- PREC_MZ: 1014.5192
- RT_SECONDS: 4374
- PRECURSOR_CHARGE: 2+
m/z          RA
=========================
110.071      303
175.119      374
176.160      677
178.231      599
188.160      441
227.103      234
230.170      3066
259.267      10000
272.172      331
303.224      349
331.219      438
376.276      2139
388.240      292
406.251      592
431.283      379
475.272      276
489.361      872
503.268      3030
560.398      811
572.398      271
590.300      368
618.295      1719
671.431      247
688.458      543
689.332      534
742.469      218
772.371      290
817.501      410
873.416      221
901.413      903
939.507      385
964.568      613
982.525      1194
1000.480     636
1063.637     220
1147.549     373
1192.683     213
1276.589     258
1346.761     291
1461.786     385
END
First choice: [TMT6plex]-TGN[Deamidated]DAM[Oxidation]EVFEQALK[TMT6plex]
ID confidence: 0.99
Formula: C82[13C]8H144N18[15N]2O30S
Monoisotopic mass: 2027.0287 Da
Explained intensity: 58%
Bond coverage: 13 of 13
Protein's organism: Bacillus subtilis
Residues whose order the peaks leave open: none
Labelled peaks:
y(1): 376.276
y(2): 489.361
y(3): 560.398
y(4): 688.458
y(5): 817.501
y(6): 964.568
y(7): 1063.637
y(8): 1192.683
b(1): 331.219
b(2): 388.240
b(3): 503.268
b(4): 618.295
b(5): 689.332
y(4)-NH3: 671.431
y(10)-CH4SO: 1346.761
y(11)-CH4SO: 1461.786
b(6)-CH4SO: 772.371
b(7)-CH4SO: 901.413
b(8)-CH4SO: 1000.480
b(9)-CH4SO: 1147.549
b(10)-CH4SO: 1276.589
a(1): 303.224
a(3): 475.272
a(4): 590.300
p-CH4SO²⁺: 982.525
intact tag: 230.170

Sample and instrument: Species sampled: Bacillus subtilis PY79. Sample details: strain: PY79; material: mature spores; extract: high pH reversed-phase peptide fraction; fraction: 1. Digestion was done with trypsin. Acquisition was done on Orbitrap Fusion.